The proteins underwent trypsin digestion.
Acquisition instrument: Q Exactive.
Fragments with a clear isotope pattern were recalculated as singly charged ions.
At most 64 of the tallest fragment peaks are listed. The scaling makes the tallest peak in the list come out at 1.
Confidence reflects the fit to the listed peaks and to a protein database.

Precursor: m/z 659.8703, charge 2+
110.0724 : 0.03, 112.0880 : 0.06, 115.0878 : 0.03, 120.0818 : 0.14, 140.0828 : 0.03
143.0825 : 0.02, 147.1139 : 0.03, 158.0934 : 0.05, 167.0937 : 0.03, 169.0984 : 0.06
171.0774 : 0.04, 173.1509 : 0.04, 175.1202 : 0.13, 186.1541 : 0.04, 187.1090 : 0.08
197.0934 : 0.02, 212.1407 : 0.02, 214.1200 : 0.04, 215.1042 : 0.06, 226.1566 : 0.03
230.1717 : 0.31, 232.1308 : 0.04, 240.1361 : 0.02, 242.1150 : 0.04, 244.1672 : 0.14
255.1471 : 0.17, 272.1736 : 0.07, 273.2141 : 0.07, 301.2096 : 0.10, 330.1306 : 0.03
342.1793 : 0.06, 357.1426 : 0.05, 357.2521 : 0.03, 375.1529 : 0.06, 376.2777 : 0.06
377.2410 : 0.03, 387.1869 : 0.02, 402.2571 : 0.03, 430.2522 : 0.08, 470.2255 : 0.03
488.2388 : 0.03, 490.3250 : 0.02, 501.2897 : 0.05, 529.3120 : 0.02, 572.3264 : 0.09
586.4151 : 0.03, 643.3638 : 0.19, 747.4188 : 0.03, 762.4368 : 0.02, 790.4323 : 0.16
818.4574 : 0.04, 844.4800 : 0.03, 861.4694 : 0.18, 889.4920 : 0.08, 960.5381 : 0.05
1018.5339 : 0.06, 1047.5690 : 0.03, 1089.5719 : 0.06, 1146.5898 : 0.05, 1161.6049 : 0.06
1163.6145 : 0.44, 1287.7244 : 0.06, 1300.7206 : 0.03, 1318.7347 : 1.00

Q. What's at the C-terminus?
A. Residue: arginine (R).

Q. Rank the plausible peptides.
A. [TMT6plex]-AEAAAFAVSPR (99%)

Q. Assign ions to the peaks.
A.
mz,ion
112.0880,Imm-R-NH3
120.0818,Imm-F
158.0934,y1-NH3
175.1202,y1
214.1200,internal AAA
230.1717,whole tag
255.1471,y2-NH3
272.1736,y2
273.2141,a1
301.2096,b1
342.1793,y3-NH3
402.2571,a2
430.2522,b2
501.2897,b3
529.3120,y5
572.3264,b4
643.3638,b5
747.4188,y7
762.4368,a6
790.4323,b6
818.4574,y8
861.4694,b7
889.4920,y9
960.5381,b8
1018.5339,y10
1047.5690,b9
1318.7347,parent

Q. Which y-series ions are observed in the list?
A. y1, y2, y5, y7, y8, y9 and y10.

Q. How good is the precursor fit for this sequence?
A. Expected m/z 659.8695; deviation +1.3 ppm.

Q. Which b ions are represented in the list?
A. b1, b2, b3, b4, b5, b6, b7, b8 and b9.

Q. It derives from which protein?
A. Metalloprotease PmbA (pmbA, Q0K887), residues 145 to 155.